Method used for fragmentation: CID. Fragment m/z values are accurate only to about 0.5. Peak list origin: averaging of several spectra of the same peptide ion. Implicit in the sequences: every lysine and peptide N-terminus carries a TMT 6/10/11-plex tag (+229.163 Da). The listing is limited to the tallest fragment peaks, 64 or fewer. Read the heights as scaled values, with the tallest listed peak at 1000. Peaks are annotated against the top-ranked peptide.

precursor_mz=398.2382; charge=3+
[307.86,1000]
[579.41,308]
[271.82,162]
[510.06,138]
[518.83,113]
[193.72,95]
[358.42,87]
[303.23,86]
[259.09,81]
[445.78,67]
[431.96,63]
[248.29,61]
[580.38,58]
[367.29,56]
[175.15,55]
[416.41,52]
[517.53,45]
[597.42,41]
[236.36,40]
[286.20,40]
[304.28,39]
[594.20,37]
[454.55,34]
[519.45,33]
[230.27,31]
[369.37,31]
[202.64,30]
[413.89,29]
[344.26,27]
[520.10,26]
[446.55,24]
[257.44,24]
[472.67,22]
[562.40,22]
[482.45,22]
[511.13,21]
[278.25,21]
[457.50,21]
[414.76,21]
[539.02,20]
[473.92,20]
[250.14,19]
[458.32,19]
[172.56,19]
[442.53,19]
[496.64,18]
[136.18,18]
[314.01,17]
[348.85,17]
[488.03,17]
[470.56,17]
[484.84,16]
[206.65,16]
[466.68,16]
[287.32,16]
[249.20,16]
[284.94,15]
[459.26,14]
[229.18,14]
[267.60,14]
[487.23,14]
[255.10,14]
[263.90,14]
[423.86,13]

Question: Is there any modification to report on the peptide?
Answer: None to report.

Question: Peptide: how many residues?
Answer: 7 residues.

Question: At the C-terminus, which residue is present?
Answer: R = arginine.

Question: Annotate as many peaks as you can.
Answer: y_1 = 175.15, y_2 = 303.23, y_3 = 416.41, y_4 = 579.41, b_1(2+) = 193.72, b_3(2+) = 307.86, b_6(2+) = 510.06, b_3-NH3 = 597.42, a_1 = 358.42, y_4+i = 580.38

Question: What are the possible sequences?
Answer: RLDYIQR
Probability: 0.99
Could also be: none

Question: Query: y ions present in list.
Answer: y1, y2, y3 and y4.

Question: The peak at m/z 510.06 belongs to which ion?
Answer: m/z: 510.06 | Ion: b_6(2+) | Description: the first 6 residues (RLDYIQ), charge 2+

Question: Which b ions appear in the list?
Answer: b1, b3 and b6.